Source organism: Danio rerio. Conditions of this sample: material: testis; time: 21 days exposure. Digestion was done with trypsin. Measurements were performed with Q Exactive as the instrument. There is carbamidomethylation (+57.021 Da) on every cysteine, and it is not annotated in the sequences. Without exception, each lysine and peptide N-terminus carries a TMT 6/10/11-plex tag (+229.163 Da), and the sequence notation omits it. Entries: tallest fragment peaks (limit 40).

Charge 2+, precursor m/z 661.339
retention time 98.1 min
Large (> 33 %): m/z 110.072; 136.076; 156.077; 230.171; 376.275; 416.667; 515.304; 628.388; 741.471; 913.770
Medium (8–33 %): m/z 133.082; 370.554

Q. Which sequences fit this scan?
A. VADLLMYMH [98%]

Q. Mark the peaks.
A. 110.072 [immonium H], 136.076 [immonium Y], 156.077 [y1], 230.171 [cleaved tag], 515.304 [b3], 628.388 [b4], 741.471 [b5]

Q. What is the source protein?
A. Glyceraldehyde-3-phosphate dehydrogenase 2 (gapdh-2, Q5MJ86), residues 324 to 332.

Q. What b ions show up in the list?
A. b3, b4 and b5.